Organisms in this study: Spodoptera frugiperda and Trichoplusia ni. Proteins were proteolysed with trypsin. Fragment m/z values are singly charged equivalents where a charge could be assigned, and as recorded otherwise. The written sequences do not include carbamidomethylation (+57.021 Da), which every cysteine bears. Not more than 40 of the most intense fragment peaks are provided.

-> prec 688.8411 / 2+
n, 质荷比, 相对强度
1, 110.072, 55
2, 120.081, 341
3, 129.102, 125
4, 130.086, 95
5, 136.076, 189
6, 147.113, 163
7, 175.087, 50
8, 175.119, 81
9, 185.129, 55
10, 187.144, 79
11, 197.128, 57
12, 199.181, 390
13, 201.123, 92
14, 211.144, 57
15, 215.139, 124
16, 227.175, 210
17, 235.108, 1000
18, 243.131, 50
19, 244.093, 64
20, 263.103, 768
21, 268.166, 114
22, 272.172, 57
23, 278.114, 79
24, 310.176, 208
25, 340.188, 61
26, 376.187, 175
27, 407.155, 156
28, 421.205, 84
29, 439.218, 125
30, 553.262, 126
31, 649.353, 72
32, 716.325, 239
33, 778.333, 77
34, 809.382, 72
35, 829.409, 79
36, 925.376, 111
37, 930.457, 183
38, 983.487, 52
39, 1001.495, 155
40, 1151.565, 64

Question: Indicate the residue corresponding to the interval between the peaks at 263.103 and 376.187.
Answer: The gap amounts to 113.084; the matching residue is leucine or isoleucine (L/I) at residue mass 113.084.

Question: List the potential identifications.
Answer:
1. DFLATIYNEYK	confident

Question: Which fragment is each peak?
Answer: {"immonium F": 120.08, "y1-18": 129.10, "y1-17": 130.09, "immonium Y": 136.08, "y1": 147.11, "internal-LA": 185.13, "internal-TI-28": 187.14, "internal-TI-18": 197.13, "internal-TI": 215.14, "a2": 235.11, "internal-NE": 244.09, "b2": 263.10, "internal-YN": 278.11, "y2": 310.18, "b3": 376.19, "internal-YNE": 407.16, "y3-18": 421.21, "y3": 439.22, "y4": 553.26, "y5": 716.33, "y6": 829.41, "y7": 930.46, "y8-18": 983.49, "y8": 1001.50}